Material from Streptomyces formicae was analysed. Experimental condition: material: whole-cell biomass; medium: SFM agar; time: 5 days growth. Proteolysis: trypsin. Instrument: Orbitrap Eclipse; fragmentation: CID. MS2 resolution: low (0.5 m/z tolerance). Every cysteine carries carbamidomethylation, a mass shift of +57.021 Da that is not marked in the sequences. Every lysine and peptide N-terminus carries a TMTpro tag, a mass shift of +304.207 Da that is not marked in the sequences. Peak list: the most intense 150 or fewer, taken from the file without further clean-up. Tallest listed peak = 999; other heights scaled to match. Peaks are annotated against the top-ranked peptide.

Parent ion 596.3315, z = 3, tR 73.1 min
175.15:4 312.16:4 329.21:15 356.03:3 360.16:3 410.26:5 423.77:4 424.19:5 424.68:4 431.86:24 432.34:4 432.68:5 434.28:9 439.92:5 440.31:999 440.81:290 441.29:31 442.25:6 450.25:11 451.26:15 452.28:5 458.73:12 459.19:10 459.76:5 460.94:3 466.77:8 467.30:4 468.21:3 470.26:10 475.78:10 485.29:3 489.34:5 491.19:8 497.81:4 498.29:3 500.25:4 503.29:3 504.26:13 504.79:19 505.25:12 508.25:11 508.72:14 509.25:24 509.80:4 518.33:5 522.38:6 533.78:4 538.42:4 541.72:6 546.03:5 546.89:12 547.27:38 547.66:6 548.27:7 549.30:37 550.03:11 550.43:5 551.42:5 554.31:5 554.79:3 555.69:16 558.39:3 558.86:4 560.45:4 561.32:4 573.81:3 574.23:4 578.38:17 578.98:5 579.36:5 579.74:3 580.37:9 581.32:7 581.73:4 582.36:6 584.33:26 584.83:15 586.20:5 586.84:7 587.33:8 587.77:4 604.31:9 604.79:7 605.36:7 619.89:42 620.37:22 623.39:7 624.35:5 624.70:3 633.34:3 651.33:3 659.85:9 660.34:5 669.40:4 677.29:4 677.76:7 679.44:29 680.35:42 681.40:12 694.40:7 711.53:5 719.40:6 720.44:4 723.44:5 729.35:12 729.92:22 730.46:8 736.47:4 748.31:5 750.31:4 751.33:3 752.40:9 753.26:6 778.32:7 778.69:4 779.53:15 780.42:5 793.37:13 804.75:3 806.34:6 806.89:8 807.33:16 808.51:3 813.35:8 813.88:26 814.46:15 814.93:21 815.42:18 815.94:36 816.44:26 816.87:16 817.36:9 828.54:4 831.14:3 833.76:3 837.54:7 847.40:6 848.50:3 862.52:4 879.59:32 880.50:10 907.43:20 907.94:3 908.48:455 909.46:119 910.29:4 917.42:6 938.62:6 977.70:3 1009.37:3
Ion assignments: 879.59 y8, 440.31 y8^2+, 619.89 y11^2+, 549.30 b2, 680.35 b3, 908.48 b5, 729.92 b10^2+, 681.40 b3 13C, 880.50 y8 13C, 909.46 b5 13C
Top candidate: EDMIDPAILRPGR
Conf.: very strong
Next best: n/a
Modifications: only the fixed ones
Monoisotopic mass: 1785.9732 Da
Mass error: -0.3 ppm
Cleavages seen: 4 of 12
From protein: AAA ATPase forming ring-shaped complexes (arc, A0A291Q4L0)
Order taken from the database: E1-D2, I4-D5, P6-R10, P11-R13